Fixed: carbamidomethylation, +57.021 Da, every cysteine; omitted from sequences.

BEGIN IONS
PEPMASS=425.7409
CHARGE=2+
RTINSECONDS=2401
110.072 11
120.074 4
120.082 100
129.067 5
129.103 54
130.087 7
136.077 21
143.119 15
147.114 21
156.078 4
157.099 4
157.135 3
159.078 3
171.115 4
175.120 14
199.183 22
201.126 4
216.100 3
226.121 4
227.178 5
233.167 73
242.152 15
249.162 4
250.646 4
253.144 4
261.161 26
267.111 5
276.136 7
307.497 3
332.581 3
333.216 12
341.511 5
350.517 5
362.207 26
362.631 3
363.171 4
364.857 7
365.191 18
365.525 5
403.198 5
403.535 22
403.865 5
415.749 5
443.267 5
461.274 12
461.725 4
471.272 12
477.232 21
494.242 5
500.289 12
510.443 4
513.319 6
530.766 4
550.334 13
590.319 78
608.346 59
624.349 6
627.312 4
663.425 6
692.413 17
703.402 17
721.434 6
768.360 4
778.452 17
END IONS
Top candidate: FIIDNTK
Match confidence: likely, 65%
Runners-up: FLLDTNK [long shot, 10%]
Neutral mass: 849.467 Da
Fragment matches (top candidate): 147.114 (y1); 362.207 (y3); 477.232 (y4); 590.319 (y5); 703.402 (y6); 261.161 (b2); 129.103 (y1-H2O); 130.087 (y1-NH3); 233.167 (a2); 199.183 (int II-CO); 216.100 (int NT); 227.178 (int II); 120.082 (imm. F)

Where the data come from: In terms of species, the sample is from Homo sapiens. The spectra were recorded with HCD fragmentation.